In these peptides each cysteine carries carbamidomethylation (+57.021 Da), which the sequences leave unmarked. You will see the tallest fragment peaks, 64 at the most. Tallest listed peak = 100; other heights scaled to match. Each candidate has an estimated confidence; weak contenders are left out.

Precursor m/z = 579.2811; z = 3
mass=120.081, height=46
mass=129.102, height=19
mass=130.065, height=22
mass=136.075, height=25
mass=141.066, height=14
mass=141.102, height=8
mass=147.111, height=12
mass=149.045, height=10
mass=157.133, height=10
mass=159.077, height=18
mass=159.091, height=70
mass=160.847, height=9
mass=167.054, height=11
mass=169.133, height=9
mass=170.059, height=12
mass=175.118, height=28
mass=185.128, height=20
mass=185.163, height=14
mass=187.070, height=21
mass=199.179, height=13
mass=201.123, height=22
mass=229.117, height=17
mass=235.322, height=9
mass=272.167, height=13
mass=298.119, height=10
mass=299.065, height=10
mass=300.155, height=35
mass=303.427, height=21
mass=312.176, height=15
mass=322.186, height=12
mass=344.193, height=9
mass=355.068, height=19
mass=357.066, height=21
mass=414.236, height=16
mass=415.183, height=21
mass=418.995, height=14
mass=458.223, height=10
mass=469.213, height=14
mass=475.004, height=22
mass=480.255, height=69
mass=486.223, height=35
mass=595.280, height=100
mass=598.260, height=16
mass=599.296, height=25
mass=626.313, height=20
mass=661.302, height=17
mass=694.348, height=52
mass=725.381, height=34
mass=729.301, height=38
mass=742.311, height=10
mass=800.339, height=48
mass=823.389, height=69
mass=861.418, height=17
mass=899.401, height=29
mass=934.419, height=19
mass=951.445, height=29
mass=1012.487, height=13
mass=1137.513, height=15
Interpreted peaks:
* 175.118 = y1 +R
* 322.186 = y2 +F
* 480.255 = y4 +GT
* 595.280 = y5 +D
* 694.348 = y6 +V
* 823.389 = y7 +E
* 951.445 = y8 +Q
* 1137.513 = y9 +W
* 187.070 = b2 +AD
* 300.155 = b3 +I
* 415.183 = b4 +D
* 486.223 = b5 +A
* 599.296 = b6 +L
* 934.419 = y8-NH3
* 159.077 = a2
* 458.223 = a5
* 157.133 = int. AL-CO
* 185.128 = int. AL
* 201.123 = int. DI-CO
* 229.117 = int. DI
* 120.081 = immonium F
* 159.091 = immonium W
Possible peptides:
1) ADIDALWQEVDGTFR (prob. 99%)
Mods: none
Calculated mass: 1734.8213 Da
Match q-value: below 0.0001

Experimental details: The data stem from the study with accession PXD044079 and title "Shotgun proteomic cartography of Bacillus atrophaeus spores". Species of origin: Bacillus atrophaeus ATCC 9372. Sample conditions: strain: ATCC 9372; material: spores; extract: SDS-PAGE single band, trypsin digest. Proteolysis: trypsin. The instrument was Q Exactive HF.